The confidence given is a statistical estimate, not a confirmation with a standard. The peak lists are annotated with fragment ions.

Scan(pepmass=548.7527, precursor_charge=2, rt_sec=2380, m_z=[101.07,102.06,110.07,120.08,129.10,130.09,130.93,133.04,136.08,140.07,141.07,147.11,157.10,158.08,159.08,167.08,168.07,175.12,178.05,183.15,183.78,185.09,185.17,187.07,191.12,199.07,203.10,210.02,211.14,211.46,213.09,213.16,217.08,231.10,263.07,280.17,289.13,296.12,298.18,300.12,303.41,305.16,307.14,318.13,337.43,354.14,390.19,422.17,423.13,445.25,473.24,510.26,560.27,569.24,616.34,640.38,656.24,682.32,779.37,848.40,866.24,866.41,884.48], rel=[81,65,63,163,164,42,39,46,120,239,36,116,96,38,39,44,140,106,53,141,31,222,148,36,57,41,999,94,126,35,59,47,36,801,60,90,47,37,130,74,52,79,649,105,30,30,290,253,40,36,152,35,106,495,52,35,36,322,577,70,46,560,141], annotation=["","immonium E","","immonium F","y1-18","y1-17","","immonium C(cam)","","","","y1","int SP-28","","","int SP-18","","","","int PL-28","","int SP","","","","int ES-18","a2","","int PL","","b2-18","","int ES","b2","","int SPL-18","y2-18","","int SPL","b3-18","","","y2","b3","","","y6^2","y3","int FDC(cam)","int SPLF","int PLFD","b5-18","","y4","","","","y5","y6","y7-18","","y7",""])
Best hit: TESPLFDC(cam)K
Match probability: 99%
Modified residues: carbamidomethylation on C8
Theoretical neutral mass: 1095.4907 Da
Error: +0.2 ppm
Share of listed intensity explained: 77%
Bond coverage: 7 of 8
Order taken from the database: T1-E2

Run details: For digestion, trypsin was used. How were the spectra acquired? On Q Exactive, using HCD.